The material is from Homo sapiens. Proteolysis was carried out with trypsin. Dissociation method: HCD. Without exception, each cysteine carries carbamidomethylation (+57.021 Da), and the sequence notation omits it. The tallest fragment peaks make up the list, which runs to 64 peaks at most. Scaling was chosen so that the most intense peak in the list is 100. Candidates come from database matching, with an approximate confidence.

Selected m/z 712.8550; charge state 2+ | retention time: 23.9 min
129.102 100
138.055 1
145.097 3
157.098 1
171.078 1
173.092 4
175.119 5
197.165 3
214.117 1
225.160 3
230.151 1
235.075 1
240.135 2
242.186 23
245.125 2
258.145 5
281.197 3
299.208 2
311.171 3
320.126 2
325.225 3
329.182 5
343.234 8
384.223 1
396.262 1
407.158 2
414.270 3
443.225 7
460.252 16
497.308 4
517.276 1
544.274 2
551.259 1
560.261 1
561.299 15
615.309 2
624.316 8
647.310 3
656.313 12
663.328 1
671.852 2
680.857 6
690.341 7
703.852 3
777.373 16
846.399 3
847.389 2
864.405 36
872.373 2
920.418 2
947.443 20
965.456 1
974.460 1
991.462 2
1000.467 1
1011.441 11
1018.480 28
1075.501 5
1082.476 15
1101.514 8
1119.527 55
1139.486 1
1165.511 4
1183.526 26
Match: LKTAM(+15.99)SSETPTSR, 99%
Mods: oxidation on M5 | Chemical formula: C57H101N17O23S | Precursor error: -1.6 ppm | Matched intensity: 66% | Cleavages seen: 9 of 12 | Source protein: Lactoperoxidase (LPO, P22079) | Position in protein: 56-68
Ion assignments:
y1+ 175.119
y4+ 460.252
y6+ 690.341
y7+ 777.373
y9+ 1011.441
y10+ 1082.476
y11+ 1183.526
y12++ 656.313
b2+ 242.186
b3+ 343.234
b4+ 414.270
b8+ 864.405
b9+ 965.456
y2-NH3+ 245.125
y4-NH3+ 443.225
y10-CH4SO+ 1018.480
y11-CH4SO+ 1119.527
y11-H2O+ 1165.511
y12-CH4SO++ 624.316
y12-H2O++ 647.310
b2-NH3+ 225.160
b3-H2O+ 325.225
b4-H2O+ 396.262
b5-CH4SO+ 497.308
b8-H2O+ 846.399
b8-NH3+ 847.389
b9-H2O+ 947.443
p-CH4SO++ 680.857
p-H2O++ 703.852
internal-TA-CO 145.097
internal-TA 173.092
internal-KT 230.151
internal-M(+15.99)S 235.075
internal-TAM(+15.99) 320.126
internal-TAM(+15.99)S 407.158